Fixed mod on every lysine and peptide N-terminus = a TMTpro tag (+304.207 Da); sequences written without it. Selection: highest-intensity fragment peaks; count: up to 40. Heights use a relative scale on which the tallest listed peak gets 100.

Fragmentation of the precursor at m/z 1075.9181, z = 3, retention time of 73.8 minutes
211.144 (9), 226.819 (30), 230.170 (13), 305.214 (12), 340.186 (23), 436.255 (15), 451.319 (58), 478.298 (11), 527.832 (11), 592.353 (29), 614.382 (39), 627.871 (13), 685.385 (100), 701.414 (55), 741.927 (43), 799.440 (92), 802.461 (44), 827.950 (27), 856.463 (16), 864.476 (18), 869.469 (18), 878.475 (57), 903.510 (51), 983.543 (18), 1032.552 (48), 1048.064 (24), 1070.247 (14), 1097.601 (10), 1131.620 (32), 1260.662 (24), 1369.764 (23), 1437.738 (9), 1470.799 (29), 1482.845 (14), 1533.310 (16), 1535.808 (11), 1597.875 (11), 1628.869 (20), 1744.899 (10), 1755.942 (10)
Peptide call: MSKVEADLN[Deamidated]GTPIEVETTSYK (0.99)
Modified residues: deamidation on N9; Chemical formula: C123[13C]21H236N26[15N]6O47S; Theoretical neutral mass: 3224.7308 Da; Explained intensity: 89%; From protein: Major outer membrane protein (Bd0427, Q6MQN4); Position in protein: 213-233; Order taken from the database: S2-K3, P12-I13
Labelled peaks: 451.319 (y1) | 614.382 (y2) | 701.414 (y3) | 802.461 (y4) | 903.510 (y5) | 1032.552 (y6) | 1131.620 (y7) | 1260.662 (y8) | 1470.799 (y10) | 1628.869 (y12) | 436.255 (b1) | 478.298 (b3++) | 527.832 (b4++) | 592.353 (b5++) | 627.871 (b6++) | 1369.764 (b7) | 685.385 (b7++) | 1482.845 (b8) | 741.927 (b8++) | 1597.875 (b9) | 799.440 (b9++) | 827.950 (b10++) | 1755.942 (b11) | 878.475 (b11++) | 983.543 (b13++) | 1048.064 (b14++) | 1097.601 (b15++) | 869.469 (b11-H2O++) | 1070.247 (parent-NH3+++) | 211.144 (PI internal) | 340.186 (PIE internal) | 305.214 (cleaved tag)

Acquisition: Digestion of the proteins employed trypsin. Spectrometer: Orbitrap Fusion Lumos.